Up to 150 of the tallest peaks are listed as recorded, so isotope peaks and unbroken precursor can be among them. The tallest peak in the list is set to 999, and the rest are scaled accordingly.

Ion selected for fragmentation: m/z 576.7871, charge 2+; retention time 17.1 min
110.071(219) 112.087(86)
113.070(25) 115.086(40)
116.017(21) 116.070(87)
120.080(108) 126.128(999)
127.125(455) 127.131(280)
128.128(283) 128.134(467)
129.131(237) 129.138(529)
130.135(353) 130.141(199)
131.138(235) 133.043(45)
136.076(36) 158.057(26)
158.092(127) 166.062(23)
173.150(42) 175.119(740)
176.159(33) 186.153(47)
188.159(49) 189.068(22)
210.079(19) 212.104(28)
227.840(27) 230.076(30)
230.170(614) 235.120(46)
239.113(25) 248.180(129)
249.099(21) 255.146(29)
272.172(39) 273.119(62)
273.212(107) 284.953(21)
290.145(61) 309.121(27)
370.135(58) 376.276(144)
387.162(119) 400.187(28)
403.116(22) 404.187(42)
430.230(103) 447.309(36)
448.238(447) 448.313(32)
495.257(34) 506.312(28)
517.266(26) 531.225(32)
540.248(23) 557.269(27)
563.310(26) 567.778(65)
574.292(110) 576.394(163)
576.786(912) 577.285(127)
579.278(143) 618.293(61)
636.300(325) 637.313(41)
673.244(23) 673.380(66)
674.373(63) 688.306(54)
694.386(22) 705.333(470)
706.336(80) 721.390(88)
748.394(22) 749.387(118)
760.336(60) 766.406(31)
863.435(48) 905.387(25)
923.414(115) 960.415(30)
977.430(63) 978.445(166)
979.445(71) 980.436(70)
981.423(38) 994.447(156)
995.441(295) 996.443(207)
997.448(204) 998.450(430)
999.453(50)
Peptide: [+229.1629]-W[+31.9898]MGLNDR
Posterior probability: 90%
Also possible: none
Mods: a TMT 6/10/11-plex tag on the N-terminus and dioxidation on W1
Calculated mass: 1151.5596 Da
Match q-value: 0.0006
Organism: Homo sapiens
Observed mass: 1151.560 Da
Residues the ladder does not order: none
Assigned peaks: 126.13 reporter ion, 576.79 prec 2+, 175.12 y1, 230.17 intact tag, 129.14 reporter ion, 705.33 y6, 128.13 reporter ion, 127.13 reporter ion, 448.24 b1, 130.14 reporter ion, 636.30 b3, 128.13 reporter ion, 127.13 reporter ion, 129.13 reporter ion, 131.14 reporter ion, 130.14 reporter ion, 978.45 b6, 579.28 b2, 158.09 y1-NH3, 577.29 prec 2+ M+1, 387.16 y3-NH3, 749.39 b4, 574.29 y5, 721.39 a4, 112.09 immonium R-NH3, 706.34 y6 M+1, 979.45 b6 M+1, 567.78 prec-H2O 2+, 273.12 y2-NH3, 290.15 y2, 618.29 b3-H2O, 688.31 y6-NH3, 404.19 y3, 230.08 internal-ND, 557.27 y5-NH3, 517.27 y4, 189.07 internal-MG

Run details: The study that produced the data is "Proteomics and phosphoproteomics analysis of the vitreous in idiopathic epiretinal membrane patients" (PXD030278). Species: Homo sapiens. Experimental condition: material: vitreous humor. Digestion of the proteins employed trypsin. Spectra were acquired by HCD fragmentation; the instrument was Orbitrap Exploris 480.